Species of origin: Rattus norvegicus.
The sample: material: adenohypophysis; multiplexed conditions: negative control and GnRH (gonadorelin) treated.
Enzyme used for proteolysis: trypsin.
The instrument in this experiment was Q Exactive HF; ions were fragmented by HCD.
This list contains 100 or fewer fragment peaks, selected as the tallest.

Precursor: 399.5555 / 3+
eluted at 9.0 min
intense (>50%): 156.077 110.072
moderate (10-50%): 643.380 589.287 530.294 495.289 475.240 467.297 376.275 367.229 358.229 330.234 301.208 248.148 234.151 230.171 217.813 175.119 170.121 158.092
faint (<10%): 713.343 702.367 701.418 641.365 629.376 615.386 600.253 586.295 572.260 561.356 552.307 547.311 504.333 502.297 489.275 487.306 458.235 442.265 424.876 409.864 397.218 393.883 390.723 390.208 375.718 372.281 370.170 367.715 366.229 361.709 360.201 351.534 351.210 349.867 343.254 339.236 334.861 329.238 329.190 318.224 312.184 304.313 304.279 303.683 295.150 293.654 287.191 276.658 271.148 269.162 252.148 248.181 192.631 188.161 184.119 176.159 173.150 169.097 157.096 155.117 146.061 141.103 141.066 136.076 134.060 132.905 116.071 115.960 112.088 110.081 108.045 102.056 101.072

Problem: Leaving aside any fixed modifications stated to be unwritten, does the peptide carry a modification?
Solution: Yes, record a TMT 6/10/11-plex tag on the N-terminus.

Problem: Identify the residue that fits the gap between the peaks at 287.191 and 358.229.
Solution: Observed 71.038, residue mass 71.037, matched to alanine (A).

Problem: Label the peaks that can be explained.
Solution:
175.119	y1 +R
312.184	y2 +H
475.240	y3 +Y
589.287	y4 +N
295.150	y4++
702.367	y5 +L
287.191	b1 +[TMT6plex]-G
358.229	b2 +A
495.289	b3 +H
248.148	b3++
361.709	b5++ +LN
158.092	y1-NH3
572.260	y4-NH3
330.234	a2
467.297	a3
393.883	precursor-NH3+++
110.072	immonium H
112.088	immonium R-NH3
136.076	immonium Y
230.171	tag ion

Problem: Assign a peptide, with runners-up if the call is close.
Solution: [TMT6plex]-GAHLNYHR
Match confidence: 99%
Next best: nothing close

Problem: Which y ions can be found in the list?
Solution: y1, y2, y3, y4 and y5.

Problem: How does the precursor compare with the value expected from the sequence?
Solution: With a calculated m/z of 399.5544, the error comes to +2.8 ppm.

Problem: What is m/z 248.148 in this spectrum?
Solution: m/z 248.148 is identified as b3++, representing the first 3 residues (GAH), charge 2+.

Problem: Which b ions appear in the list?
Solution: b1, b2, b3 and b5.